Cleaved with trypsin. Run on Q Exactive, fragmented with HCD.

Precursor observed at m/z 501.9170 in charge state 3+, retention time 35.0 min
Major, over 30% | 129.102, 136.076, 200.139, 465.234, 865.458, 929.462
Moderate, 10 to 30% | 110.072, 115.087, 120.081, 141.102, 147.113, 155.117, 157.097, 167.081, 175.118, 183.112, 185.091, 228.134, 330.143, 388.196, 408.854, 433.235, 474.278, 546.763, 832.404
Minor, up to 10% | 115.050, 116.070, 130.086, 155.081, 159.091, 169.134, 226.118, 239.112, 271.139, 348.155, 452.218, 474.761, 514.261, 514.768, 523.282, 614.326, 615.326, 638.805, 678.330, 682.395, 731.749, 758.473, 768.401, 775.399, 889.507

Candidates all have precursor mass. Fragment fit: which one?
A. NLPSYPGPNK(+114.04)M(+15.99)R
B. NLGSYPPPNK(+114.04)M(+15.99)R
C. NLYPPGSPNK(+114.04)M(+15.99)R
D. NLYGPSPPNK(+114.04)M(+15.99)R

Option A, NLPSYPGPNK(+114.04)M(+15.99)R.

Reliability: confident
Fragment annotation:
136.076  imm(Y)
155.081  int PG
157.097  int PS-CO
167.081  int PS-H2O
175.118  y1
185.091  int PS
200.139  a2
228.134  b2
330.143  int PSY-H2O
348.155  int PSY
388.196  y5(2+)
433.235  y7-CH4SO(2+)
465.234  y7(2+)
514.768  y8-CH4SO(2+)
546.763  y8(2+)
638.805  y10(2+)
678.330  y4
775.399  y5
832.404  y6
865.458  y7-CH4SO
929.462  y7